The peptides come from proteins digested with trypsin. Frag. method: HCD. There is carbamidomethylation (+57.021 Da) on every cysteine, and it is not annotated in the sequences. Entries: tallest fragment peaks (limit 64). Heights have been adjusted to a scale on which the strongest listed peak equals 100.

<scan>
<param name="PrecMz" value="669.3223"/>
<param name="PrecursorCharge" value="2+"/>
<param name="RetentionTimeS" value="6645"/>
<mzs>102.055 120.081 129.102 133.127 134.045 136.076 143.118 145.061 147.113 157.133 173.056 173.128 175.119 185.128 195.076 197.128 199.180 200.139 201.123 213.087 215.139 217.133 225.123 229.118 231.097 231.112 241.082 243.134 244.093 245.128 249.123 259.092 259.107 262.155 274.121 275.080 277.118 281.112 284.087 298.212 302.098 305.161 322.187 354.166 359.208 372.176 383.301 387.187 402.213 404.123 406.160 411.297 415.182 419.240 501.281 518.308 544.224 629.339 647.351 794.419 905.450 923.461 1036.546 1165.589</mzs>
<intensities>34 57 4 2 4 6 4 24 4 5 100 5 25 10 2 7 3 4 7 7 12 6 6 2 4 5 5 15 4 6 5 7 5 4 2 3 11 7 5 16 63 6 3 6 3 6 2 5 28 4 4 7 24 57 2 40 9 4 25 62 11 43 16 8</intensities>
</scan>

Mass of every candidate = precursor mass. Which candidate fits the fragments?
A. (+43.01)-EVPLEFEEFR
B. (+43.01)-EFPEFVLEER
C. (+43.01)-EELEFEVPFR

The answer is C.

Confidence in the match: 99%
Annotated peaks: y1 = 175.119 | y2 = 322.187 | y3 = 419.240 | y4 = 518.308 | y5 = 647.351 | y6 = 794.419 | y7 = 923.461 | y8 = 1036.546 | y9 = 1165.589 | b1 = 173.056 | b2 = 302.098 | b3 = 415.182 | b4 = 544.224 | y2-NH3 = 305.161 | y3-NH3 = 402.213 | y4-NH3 = 501.281 | y5-H2O = 629.339 | y7-H2O = 905.450 | b2-H2O = 284.087 | a1 = 145.061 | a3 = 387.187 | int(VP) = 197.128 | int(EV-CO) = 201.123 | int(EL-CO) = 215.139 | int(PF-CO) = 217.133 | int(EL-H2O) = 225.123 | int(EV) = 229.118 | int(EL) = 243.134 | int(PF) = 245.128 | int(EF-CO) = 249.123 | int(EF-H2O) = 259.107 | int(EF) = 277.118 | int(ELE-H2O) = 354.166 | int(ELE) = 372.176 | int(EFE) = 406.160 | imm E = 102.055 | imm F = 120.081